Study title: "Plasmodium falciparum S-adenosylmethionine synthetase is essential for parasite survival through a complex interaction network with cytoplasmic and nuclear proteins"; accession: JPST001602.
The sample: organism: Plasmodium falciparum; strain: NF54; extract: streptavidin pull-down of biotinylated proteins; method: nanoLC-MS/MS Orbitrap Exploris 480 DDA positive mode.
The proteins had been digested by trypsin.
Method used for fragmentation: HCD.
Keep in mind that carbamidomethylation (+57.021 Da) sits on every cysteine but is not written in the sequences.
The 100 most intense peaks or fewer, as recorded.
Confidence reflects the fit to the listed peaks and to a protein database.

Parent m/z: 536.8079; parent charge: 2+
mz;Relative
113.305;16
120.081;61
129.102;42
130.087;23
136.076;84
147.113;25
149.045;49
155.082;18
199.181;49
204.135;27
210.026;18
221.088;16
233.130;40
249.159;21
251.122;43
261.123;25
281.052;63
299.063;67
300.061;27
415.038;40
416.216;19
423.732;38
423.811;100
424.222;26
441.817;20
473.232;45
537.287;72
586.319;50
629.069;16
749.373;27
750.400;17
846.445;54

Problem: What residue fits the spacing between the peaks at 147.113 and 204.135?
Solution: Here the gap is 57.022, a match for glycine (G) with its residue mass of 57.021.

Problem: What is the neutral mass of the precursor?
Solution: Computed: 1071.601 Da. Method: (m/z − 1.00728) × 2.

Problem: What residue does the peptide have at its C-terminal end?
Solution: Lysine, symbol K.

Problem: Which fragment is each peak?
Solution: 129.102 y1-H2O, 130.087 y1-NH3, 136.076 imm. Y, 147.113 y1, 199.181 a2, 204.135 y2, 416.216 y4, 473.232 y5, 586.319 y6, 749.373 y7, 846.445 y8

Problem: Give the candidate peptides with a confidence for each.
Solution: ILPYLGPDGK 0.99

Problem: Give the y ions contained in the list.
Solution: y1, y2, y4, y5, y6, y7 and y8.

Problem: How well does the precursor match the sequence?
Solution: The m/z calculates to 536.8055, so the error is +4.5 ppm.

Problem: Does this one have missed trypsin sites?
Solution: None present.